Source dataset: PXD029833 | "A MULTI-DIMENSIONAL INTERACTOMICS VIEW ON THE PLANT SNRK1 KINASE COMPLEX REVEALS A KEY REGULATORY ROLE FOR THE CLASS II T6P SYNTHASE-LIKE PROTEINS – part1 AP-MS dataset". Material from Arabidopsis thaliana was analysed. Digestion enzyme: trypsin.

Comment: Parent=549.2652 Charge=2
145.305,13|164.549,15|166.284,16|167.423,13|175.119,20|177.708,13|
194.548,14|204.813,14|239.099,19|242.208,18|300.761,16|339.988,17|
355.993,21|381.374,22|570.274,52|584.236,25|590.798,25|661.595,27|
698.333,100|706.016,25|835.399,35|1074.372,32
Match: VYHQGNSHR, firm, 99%
PTMs: none; Molecular formula: C46H68N18O14; Theoretical neutral mass: 1096.5162 Da; Precursor mass error: -0.4 ppm; Matched intensity: 38%; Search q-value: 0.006; Observed mass: 1096.516 Da; Order taken from the database: V1-Y2, G5-H8
Interpreted peaks: {"y1": 175.119, "y5": 570.274, "y6": 698.333, "y7": 835.399}